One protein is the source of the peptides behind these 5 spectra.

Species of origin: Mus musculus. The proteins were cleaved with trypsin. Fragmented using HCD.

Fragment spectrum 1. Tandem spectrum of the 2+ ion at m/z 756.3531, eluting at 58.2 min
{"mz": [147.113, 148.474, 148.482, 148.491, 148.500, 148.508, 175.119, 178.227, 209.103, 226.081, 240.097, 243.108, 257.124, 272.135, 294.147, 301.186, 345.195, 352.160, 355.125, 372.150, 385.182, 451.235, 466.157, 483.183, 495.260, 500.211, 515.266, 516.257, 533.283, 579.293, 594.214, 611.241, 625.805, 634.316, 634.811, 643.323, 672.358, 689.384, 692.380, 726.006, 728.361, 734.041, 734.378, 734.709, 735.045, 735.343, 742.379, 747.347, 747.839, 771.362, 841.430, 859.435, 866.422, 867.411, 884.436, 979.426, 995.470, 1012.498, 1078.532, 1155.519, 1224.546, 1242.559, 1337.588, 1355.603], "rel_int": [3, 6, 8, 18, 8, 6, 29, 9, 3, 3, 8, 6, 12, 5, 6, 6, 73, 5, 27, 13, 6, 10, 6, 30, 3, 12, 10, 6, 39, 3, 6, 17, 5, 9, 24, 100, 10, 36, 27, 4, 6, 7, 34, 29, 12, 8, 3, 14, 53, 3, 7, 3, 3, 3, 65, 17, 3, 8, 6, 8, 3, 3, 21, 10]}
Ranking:
  [Gln->pyro-Glu]-QDQQQPDRPFNR | 99%
Fragment annotation: 175.119 -> y1, 257.124 -> int(QQ), 272.135 -> y2-NH3, 355.125 -> b3, 372.150 -> int(DQQ), 385.182 -> int(QQQ), 451.235 -> y7²⁺, 466.157 -> b4-NH3, 483.183 -> b4, 500.211 -> int(DQQQ), 515.266 -> y8²⁺, 516.257 -> y4-NH3, 533.283 -> y4, 579.293 -> y9²⁺, 594.214 -> b5-NH3, 611.241 -> b5, 634.316 -> y10-H2O²⁺, 634.811 -> y10-NH3²⁺, 643.323 -> y10²⁺, 672.358 -> y5-NH3, 689.384 -> y5, 747.347 -> p-H2O²⁺, 747.839 -> p-NH3²⁺, 884.436 -> y7-NH3, 979.426 -> b8, 1012.498 -> y8-NH3, 1337.588 -> b11

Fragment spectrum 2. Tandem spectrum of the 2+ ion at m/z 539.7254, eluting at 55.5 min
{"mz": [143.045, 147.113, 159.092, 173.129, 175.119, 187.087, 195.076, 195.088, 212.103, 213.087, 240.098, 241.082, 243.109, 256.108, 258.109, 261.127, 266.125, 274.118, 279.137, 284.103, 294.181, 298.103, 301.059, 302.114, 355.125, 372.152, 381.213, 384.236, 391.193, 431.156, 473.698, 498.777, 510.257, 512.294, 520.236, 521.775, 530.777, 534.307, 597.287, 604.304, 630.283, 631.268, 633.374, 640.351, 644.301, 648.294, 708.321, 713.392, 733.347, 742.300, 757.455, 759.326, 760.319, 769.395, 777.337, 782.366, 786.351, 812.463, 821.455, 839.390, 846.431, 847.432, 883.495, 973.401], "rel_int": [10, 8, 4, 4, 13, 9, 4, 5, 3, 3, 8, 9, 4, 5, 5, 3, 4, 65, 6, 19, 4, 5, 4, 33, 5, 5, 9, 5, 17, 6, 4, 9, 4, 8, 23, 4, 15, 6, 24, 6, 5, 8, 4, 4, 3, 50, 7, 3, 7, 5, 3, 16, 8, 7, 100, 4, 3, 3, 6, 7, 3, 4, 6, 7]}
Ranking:
  DWEQESER | 99%
Fragment annotation: 159.092 -> W immonium, 175.119 -> y1, 240.098 -> int(EQ-H2O), 258.109 -> int(EQ), 274.118 -> a2, 284.103 -> b2-H2O, 302.114 -> b2, 391.193 -> y3, 431.156 -> b3, 473.698 -> y7-NH3²⁺, 520.236 -> y4, 630.283 -> y5-H2O, 631.268 -> y5-NH3, 648.294 -> y5, 759.326 -> y6-H2O, 777.337 -> y6
Probable second peptide in the scan: RNLQQELESQNQK, 3+, precursor 538.94. Ions: 147.113 -> y1, 384.236 -> b3, 512.294 -> b4, 604.304 -> y5, 640.351 -> b5, 733.347 -> y6, 769.395 -> b6, 846.431 -> y7

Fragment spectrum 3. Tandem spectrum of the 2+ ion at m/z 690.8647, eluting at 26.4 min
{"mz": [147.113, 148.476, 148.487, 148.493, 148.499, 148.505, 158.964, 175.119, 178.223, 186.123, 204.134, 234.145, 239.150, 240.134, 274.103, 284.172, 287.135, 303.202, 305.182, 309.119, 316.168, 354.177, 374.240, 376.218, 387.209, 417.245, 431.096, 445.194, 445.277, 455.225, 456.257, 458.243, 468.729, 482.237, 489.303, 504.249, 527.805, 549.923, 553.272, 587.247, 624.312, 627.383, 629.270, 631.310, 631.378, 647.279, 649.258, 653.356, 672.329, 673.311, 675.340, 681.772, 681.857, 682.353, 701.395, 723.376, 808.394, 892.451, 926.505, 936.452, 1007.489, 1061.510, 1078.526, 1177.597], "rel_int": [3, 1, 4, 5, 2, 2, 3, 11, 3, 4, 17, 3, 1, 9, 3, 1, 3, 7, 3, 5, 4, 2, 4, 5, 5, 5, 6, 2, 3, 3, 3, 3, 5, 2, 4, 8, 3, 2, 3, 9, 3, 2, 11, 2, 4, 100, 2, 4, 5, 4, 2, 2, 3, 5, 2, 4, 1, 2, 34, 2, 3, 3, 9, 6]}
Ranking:
  [Gln->pyro-Glu]-QSQKPQQQAAVGK | 99%
Fragment annotation: 147.113 -> y1, 186.123 -> y2-H2O, 204.134 -> y2, 303.202 -> y3, 309.119 -> b3-H2O, 354.177 -> int(PQQ), 374.240 -> y4, 445.277 -> y5, 455.225 -> b4, 468.729 -> b8²⁺, 482.237 -> int(PQQQ), 504.249 -> b9²⁺, 527.805 -> y10²⁺, 553.272 -> int(PQQQA), 624.312 -> int(PQQQAA), 681.857 -> p-H2O²⁺, 682.353 -> p-NH3²⁺, 701.395 -> y7, 808.394 -> b7, 926.505 -> y9, 936.452 -> b8, 1007.489 -> b9, 1061.510 -> b10-NH3, 1078.526 -> b10, 1177.597 -> b11

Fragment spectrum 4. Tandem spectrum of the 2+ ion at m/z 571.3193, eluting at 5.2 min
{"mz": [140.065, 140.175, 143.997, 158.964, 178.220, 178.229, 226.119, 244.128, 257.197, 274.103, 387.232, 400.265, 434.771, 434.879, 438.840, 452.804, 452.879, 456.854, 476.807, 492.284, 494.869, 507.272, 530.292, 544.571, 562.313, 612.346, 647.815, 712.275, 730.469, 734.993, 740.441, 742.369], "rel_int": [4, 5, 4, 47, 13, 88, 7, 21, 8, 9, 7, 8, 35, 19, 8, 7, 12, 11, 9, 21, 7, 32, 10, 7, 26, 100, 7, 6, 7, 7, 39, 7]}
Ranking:
  SADKKPDRPK | 99%
Fragment annotation: 244.128 -> int(DK), 257.197 -> int(KK), 274.103 -> b3, 400.265 -> y3, 434.771 -> y7²⁺, 492.284 -> y8²⁺, 530.292 -> b5, 562.313 -> p-H2O²⁺, 612.346 -> y5, 740.441 -> y6, 742.369 -> b7

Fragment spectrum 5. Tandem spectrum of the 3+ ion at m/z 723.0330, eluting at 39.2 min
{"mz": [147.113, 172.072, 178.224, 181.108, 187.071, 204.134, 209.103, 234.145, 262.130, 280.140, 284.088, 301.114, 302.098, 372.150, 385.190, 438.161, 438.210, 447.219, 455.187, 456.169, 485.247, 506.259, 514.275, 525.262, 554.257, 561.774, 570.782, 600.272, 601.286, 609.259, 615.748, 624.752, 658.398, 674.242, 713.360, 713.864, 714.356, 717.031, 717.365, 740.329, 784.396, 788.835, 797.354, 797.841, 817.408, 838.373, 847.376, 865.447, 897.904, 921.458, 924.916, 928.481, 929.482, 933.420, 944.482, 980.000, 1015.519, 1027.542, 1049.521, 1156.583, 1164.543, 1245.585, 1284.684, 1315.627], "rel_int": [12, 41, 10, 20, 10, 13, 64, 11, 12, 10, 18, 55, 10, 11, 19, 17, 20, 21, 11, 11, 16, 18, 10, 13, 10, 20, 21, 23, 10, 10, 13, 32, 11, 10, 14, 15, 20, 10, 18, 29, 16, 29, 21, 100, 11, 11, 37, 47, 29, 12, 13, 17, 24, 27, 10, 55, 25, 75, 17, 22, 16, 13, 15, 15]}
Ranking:
  HAASAPPHNKEPLAEAVGGEGK | 99%
Fragment annotation: 147.113 -> y1, 181.108 -> a2, 204.134 -> y2, 209.103 -> b2, 262.130 -> b3-H2O, 280.140 -> b3, 301.114 -> int(GGEG), 385.190 -> b8²⁺, 438.210 -> b5, 447.219 -> y5, 506.259 -> b10²⁺, 514.275 -> y11²⁺, 561.774 -> b11-H2O²⁺, 570.782 -> b11²⁺, 717.031 -> p-H2O³⁺, 717.365 -> p-NH3³⁺, 817.408 -> y9, 865.447 -> y17²⁺, 944.482 -> y19²⁺, 980.000 -> y20²⁺, 1015.519 -> y21²⁺, 1027.542 -> y11, 1156.583 -> y12, 1284.684 -> y13

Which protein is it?
PHD finger protein 3 (Phf3, B2RQG2).